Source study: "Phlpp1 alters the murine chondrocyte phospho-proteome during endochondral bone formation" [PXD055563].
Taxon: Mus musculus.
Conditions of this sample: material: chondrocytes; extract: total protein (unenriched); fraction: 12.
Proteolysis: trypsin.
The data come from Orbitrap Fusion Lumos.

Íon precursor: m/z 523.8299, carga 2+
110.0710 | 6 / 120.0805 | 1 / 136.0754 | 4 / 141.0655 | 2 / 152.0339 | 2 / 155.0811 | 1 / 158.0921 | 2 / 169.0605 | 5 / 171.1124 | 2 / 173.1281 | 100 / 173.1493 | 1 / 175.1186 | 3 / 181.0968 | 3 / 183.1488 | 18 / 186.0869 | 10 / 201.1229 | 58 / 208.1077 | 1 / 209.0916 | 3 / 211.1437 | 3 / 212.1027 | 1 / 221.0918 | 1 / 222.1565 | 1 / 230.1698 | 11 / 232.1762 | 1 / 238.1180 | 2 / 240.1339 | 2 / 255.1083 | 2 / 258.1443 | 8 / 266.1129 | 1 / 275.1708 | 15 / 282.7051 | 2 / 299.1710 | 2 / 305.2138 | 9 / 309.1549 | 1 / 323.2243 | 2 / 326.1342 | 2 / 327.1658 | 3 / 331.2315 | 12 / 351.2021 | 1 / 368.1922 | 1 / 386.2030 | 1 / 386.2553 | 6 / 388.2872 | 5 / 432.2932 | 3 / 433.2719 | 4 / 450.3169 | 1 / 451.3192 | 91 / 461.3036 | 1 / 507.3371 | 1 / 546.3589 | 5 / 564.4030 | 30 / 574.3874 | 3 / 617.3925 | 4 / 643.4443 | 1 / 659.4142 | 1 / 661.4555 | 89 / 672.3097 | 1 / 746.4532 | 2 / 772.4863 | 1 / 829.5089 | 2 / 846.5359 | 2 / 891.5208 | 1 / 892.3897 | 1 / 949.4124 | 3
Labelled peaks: 158.0921 [int GQ-CO], 171.1124 [int LG], 173.1281 [a2], 183.1488 [int PI-CO], 186.0869 [int GQ], 201.1229 [b2], 211.1437 [int PI], 240.1339 [b3-H2O], 258.1443 [b3], 299.1710 [int LGQ], 305.2138 [tag ion], 368.1922 [b4-H2O], 386.2030 [b4], 451.3192 [y1], 564.4030 [y2], 643.4443 [y3-H2O], 661.4555 [y3], 772.4863 [y4-NH3], 829.5089 [y5-NH3], 846.5359 [y5]
Assignment: SLGQPIK(tmtpro), probability 95%
PTMs: a TMTpro tag on K7
Chemical formula: C41[13C]7H84N10[15N]2O13
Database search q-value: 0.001
Protein match: Heat shock 70 kDa protein 4 (Hspa4, Q61316)
Position in protein: 681-687
Measured neutral mass: 1045.645 Da
Order not shown by the fragments: S1-L2